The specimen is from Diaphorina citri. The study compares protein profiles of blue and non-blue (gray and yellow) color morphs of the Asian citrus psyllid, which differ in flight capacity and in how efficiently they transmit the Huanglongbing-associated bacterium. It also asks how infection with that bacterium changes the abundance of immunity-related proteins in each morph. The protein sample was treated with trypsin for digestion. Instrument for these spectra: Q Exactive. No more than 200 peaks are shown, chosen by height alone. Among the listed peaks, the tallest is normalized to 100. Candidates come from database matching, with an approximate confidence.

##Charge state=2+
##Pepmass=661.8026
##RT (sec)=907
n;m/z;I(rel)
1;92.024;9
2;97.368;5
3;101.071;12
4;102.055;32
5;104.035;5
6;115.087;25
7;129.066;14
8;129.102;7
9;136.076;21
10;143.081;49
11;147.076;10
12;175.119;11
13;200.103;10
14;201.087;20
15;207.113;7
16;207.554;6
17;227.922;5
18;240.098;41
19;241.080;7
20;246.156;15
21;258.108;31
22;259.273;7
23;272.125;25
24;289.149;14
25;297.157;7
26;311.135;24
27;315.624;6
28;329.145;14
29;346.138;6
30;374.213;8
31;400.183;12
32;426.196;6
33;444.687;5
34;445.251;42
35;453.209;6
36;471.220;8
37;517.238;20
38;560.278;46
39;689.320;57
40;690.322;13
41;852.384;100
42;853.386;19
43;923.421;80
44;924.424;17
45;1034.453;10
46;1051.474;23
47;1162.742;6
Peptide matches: {"AAEQAYEDAQAR": "99%"}
Mods: none; Calculated monoisotopic mass: 1321.5899 Da; Backbone bonds with an ion: 10 of 11; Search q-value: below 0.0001; From protein: Paramyosin, long form (LOC103508718, A0A3Q0IRX6); Residues: 1101-1112; Species: Diaphorina citri; Measured neutral mass: 1321.591 Da; Order taken from the database: none
Peaks accounted for: 175.119 [y1], 246.156 [y2], 374.213 [y3], 445.251 [y4], 560.278 [y5], 689.320 [y6], 852.384 [y7], 923.421 [y8], 1051.474 [y9], 143.081 [b2], 272.125 [b3], 400.183 [b4], 471.220 [b5], 1034.453 [y9-NH3], 517.238 [y9-H2O++], 453.209 [b5-H2O], 115.087 [a2], 200.103 [internal-QA], 201.087 [internal-AE], 240.098 [internal-EQ-H2O], 258.108 [internal-EQ], 311.135 [internal-AEQ-H2O], 329.145 [internal-AEQ], 101.071 [immonium Q], 102.055 [immonium E], 136.076 [immonium Y], 690.322 [y6 M+1], 853.386 [y7 M+1], 924.424 [y8 M+1]